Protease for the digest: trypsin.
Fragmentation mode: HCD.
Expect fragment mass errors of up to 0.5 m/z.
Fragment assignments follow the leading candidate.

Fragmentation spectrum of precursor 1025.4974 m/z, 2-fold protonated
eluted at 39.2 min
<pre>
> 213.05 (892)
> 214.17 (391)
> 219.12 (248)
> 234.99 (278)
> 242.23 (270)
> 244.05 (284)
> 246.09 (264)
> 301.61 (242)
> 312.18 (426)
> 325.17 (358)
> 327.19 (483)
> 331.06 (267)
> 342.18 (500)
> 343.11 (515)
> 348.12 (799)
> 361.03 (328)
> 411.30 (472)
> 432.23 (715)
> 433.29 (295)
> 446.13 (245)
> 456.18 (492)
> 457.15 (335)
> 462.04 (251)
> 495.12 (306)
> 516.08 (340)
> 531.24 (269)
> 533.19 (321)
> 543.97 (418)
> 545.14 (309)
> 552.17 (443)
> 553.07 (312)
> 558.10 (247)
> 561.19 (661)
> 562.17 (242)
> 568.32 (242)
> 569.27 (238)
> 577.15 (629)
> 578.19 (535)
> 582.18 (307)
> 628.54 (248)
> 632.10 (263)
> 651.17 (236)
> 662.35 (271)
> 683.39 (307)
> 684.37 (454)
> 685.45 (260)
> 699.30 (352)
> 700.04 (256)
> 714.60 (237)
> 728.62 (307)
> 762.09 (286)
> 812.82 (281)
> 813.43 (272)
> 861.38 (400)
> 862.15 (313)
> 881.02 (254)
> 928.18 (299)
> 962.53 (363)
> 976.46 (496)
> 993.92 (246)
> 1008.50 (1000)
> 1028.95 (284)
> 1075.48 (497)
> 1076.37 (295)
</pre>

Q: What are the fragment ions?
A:
246.09,y2 +VK
432.23,y4 +SV
531.24,y5 +V
861.38,y8 +SEN
976.46,y9 +D
1075.48,y10 +V
219.12,b2 +SM
348.12,b3 +E
462.04,b4 +N
561.19,b5 +V
632.10,b6 +A
327.19,y3-H2O
331.06,b3-NH3
562.17,b5 isotope
1076.37,y10 isotope

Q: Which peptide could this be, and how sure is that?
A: SMENVAM[+15.9949]PVVDSENVSVVK 0.99

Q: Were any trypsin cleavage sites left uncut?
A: None.

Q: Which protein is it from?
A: Stage II sporulation protein Q (spoIIQ, P71044), residues 75 to 93.